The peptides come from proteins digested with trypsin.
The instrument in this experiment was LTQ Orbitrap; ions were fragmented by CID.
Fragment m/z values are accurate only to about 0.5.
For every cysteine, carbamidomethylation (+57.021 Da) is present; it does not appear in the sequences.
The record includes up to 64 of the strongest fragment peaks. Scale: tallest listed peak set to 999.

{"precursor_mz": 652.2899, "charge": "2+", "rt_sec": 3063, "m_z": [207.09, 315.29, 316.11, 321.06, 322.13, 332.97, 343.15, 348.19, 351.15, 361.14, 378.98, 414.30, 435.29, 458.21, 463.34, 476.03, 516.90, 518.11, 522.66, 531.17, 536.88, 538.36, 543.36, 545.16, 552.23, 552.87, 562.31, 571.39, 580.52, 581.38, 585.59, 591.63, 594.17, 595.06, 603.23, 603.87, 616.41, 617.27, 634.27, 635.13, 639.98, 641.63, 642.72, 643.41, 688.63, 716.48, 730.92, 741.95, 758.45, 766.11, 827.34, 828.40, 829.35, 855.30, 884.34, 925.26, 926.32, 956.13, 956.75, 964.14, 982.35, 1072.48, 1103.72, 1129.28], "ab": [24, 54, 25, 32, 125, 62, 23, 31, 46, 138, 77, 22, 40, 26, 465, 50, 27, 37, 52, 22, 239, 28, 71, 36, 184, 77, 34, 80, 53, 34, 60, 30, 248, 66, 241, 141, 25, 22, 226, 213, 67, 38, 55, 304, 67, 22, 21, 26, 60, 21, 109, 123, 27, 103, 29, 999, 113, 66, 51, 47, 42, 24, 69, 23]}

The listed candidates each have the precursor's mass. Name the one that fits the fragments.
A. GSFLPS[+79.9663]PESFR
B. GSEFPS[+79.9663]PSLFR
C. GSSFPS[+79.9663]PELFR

Answer: C

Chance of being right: 99%
Peak labels: 322.13 -> y2, 435.29 -> y3, 828.40 -> y6, 925.26 -> y7, 463.34 -> y7(2+), 1072.48 -> y8, 536.88 -> y8(2+), 378.98 -> b4, 476.03 -> b5, 982.35 -> b9, 1129.28 -> b10, 827.34 -> y7-98, 571.39 -> y9-18(2+), 361.14 -> b4-18, 458.21 -> b5-18, 545.16 -> b6-98, 884.34 -> b9-98, 351.15 -> a4, 603.23 -> precursor-98(2+), 643.41 -> precursor-18(2+), 829.35 -> y6 isotope, 926.32 -> y7 isotope